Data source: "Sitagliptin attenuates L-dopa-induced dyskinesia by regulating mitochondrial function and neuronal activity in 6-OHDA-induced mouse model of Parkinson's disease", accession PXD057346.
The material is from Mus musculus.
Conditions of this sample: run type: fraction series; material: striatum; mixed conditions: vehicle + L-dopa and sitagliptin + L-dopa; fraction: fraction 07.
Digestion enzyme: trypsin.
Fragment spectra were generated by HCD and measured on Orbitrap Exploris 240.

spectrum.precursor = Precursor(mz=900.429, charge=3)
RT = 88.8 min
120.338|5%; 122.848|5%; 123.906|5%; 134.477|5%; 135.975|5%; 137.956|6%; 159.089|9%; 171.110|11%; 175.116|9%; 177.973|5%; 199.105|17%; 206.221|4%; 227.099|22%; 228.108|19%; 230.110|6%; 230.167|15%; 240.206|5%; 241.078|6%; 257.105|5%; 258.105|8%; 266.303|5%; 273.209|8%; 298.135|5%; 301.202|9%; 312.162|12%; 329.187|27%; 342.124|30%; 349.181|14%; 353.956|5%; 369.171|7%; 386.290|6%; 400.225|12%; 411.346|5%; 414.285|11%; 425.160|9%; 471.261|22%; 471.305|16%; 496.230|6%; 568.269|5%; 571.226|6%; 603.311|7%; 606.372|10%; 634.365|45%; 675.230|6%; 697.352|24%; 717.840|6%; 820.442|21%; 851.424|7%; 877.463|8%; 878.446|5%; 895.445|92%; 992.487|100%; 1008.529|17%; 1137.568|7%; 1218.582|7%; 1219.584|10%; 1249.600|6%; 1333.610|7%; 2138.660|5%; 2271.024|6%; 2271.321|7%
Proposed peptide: [+229.1629]-ALGYWGDPEDTQELPTPEAAPGR, probability 0.99
Molecular formula: C117[13C]4H180N29[15N]O40; Monoisotopic mass: 2698.3078 Da; Matched intensity: 80%; Bonds covered: 17 of 22; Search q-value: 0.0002; Observed mass: 2698.265 Da
Fragment assignments: 175.116 = y(1), 329.187 = y(3), 400.225 = y(4), 471.261 = y(5), 697.352 = y(7), 349.181 = y(7)²⁺, 895.445 = y(9), 1008.529 = y(10), 1137.568 = y(11), 301.202 = b(1), 414.285 = b(2), 471.305 = b(3), 634.365 = b(4), 820.442 = b(5), 877.463 = b(6), 992.487 = b(7), 1218.582 = b(9), 1333.610 = b(10), 312.162 = y(3)-NH3, 273.209 = a(1), 386.290 = a(2), 606.372 = a(4), 171.110 = internal LG, 199.105 = internal PT, 227.099 = internal PE, 230.110 = internal TQ, 258.105 = internal QE, 298.135 = internal PEA, 342.124 = internal DPE, 369.171 = internal PEAA, 496.230 = internal PTPEA, 571.226 = internal PEDTQ, 159.089 = W immonium, 230.167 = tag ion, 1219.584 = b(9) 13C